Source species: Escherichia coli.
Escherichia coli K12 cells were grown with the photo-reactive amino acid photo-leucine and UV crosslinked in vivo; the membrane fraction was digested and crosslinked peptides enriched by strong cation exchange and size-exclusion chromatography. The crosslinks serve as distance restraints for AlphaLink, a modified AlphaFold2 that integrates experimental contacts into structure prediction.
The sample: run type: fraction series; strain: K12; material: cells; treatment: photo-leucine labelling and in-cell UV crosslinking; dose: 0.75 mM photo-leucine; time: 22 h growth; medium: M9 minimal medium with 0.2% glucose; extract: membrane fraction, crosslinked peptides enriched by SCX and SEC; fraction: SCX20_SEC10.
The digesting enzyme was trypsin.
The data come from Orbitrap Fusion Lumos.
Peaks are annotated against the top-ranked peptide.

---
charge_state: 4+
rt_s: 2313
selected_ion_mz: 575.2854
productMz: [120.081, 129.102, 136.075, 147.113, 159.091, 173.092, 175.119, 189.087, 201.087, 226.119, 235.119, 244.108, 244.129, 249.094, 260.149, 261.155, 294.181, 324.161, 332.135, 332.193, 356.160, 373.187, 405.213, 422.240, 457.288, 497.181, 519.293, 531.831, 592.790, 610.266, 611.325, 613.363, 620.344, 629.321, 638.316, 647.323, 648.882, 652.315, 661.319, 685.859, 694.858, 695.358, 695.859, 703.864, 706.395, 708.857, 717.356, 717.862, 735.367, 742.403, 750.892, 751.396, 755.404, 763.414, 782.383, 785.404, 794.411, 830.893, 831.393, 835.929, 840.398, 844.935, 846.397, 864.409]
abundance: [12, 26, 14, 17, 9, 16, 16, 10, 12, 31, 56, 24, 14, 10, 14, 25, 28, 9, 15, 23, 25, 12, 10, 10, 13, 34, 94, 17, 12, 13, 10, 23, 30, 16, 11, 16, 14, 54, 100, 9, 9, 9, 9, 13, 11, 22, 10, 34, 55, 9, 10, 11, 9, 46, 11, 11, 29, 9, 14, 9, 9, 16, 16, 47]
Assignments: y1+ = 147.113, y2+ = 294.181, y3+ = 422.240, y4+ = 519.293, y4++ = 260.149, y5+ = 620.344, y6+ = 735.367, y7+ = 864.409, y13++ = 750.892, y14++ = 794.411, y15++ = 844.935, b2+ = 235.119, b4+ = 497.181, b4++ = 249.094, b5+ = 610.266, b6++ = 356.160, b12++ = 661.319, b13++ = 717.862, b14++ = 782.383, y1-H2O+ = 129.102, y3-NH3+ = 405.213, y6-H2O+ = 717.356, y7-H2O+ = 846.397, y14-H2O++ = 785.404, y15-H2O++ = 835.929, b3-H2O+ = 332.135, b12-H2O++ = 652.315, b13-H2O++ = 708.857, b15-H2O++ = 830.893, int TS = 189.087, int PQ = 226.119, int PQF = 373.187, imm. F = 120.081, y13++ isotope = 751.396, b15-H2O++ isotope = 831.393
Best candidate: HPDM(ox)LTSVRPNGLEDTPQFK - almost certain
Modified residues: oxidation on M4
Elemental formula: C99H156N28O33S
Calculated monoisotopic mass: 2297.1110 Da
Error: +0.6 ppm
Intensity explained: 68%
From protein: Multidrug efflux pump subunit AcrB (acrB, P31224)
Taxon: Escherichia coli